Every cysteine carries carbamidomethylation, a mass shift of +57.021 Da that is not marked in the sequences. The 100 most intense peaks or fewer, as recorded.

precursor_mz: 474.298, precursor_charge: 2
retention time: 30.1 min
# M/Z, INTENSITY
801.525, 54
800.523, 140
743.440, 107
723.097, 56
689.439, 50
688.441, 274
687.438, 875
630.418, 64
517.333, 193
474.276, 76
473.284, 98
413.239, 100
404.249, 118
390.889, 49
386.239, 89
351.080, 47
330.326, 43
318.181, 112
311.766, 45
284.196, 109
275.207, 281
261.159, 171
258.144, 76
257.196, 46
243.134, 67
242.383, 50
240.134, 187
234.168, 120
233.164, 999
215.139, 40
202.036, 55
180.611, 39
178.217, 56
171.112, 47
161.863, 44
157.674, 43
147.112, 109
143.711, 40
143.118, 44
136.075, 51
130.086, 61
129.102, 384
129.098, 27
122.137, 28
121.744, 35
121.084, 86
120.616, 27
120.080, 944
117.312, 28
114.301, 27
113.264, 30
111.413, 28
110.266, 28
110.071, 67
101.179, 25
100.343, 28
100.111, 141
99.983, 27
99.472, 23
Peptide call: FLGIIEKK 99%
PTMs: none
Monoisotopic mass: 946.5852 Da
Bonds covered: 7 of 7
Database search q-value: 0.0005
Taxon: Flavobacterium johnsoniae
Precursor neutral mass: 946.581 Da
Explained peaks:
immonium F: 120.080
immonium F iso1: 121.084
y1-18: 129.102
y1-17: 130.086
int LG-28: 143.118
y1: 147.112
int LG: 171.112
int IE-28: 215.139
a2: 233.164
a2 iso1: 234.168
int EK-18: 240.134
int IE: 243.134
y2-18: 257.196
int EK: 258.144
b2: 261.159
y2: 275.207
int LGI: 284.196
b3: 318.181
y3-18: 386.239
y3: 404.249
int GIIE: 413.239
y4: 517.333
y5: 630.418
y6: 687.438
y6 iso1: 688.441
y6 iso2: 689.439
y7: 800.523
y7 iso1: 801.525

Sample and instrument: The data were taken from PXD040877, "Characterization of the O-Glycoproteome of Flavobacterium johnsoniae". Species: Flavobacterium johnsoniae UW101. Experimental condition: strain: UW101; extract: SDS-PAGE gel bands, trypsin digest. Peptides were produced with trypsin as the protease. Acquisition instrument: Orbitrap Fusion Lumos.